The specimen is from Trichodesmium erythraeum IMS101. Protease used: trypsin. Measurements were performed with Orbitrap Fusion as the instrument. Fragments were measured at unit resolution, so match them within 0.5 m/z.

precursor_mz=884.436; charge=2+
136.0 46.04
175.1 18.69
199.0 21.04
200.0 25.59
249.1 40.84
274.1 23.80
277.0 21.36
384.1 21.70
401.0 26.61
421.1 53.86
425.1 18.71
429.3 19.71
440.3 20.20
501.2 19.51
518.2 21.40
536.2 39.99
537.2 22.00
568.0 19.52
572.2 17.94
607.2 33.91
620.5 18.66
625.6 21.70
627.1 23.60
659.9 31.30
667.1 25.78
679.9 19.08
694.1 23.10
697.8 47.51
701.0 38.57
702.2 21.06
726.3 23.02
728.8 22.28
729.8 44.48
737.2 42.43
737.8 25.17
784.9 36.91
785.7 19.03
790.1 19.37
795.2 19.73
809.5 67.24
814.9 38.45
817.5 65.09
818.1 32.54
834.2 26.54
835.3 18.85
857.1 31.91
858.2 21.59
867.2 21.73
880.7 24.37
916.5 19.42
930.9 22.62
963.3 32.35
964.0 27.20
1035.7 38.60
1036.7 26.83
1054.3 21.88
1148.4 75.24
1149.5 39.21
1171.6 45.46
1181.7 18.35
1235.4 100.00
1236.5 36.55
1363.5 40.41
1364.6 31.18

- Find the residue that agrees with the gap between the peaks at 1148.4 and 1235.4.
  Gap of 87.0 observed, consistent with residue mass 87.0 for serine (S).

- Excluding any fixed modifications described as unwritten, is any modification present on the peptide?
  No modification to report.

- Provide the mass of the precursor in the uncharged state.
  Subtract 1.00728 from the m/z and multiply the result by 2: 1766.857 Da.

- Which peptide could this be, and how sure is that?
  YLQQSGQENLADFVR [0.99]

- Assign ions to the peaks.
  - 1235.4: y11
- 1148.4: y10
- 421.1: y3
- 249.1: a2
- 1363.5: y12
- 536.2: y4
- 1149.5: y10 isotope
- 1236.5: y11 isotope
- 607.2: y5
- 963.3: y8
- 1364.6: y12 isotope
- 834.2: y7
- 274.1: y2
- 518.2: y4-H2O
- 277.0: b2
- 175.1: y1

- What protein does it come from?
  DUF309 domain-containing protein (Tery_1566, Q115H8), residues 120 to 134.

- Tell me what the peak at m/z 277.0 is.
  You are looking at b2 at m/z 277.0, which corresponds to the first 2 residues (YL), charge 1+.